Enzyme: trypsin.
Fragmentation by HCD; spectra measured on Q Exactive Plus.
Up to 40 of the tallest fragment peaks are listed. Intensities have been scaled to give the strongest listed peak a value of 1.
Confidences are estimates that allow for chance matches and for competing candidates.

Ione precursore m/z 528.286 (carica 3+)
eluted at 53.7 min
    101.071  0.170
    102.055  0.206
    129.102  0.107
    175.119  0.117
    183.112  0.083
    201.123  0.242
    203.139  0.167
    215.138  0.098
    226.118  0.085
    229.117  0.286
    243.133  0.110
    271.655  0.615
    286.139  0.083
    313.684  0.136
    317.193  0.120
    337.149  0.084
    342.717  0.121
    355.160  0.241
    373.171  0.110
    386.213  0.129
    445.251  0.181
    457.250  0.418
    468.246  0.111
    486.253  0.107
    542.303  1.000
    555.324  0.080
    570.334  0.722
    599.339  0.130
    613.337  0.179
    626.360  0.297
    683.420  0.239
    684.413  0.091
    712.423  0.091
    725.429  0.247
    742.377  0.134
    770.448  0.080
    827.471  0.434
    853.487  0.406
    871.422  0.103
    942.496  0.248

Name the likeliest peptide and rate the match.
LEKDLIEEAPQAAR (prob. 0.99)

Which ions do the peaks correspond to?
y5 542.30
y5²⁺ 271.66
immonium E 102.06
y4 445.25
y6 613.34
immonium Q 101.07
y7 742.38
b5 599.34
y3 317.19
y1 175.12
b4-H2O 468.25
b2 243.13
b4 486.25
y8 871.42
a2 215.14
b6 712.42
Probable second peptide in the scan: LDGSILANPR, charge 2, m/z 528.30; its peaks: b2 229.12, b3 286.14, b4 373.17, y3 386.21, y4 457.25, y5 570.33, y6 683.42, y7 770.45, y8 827.47, y9 942.50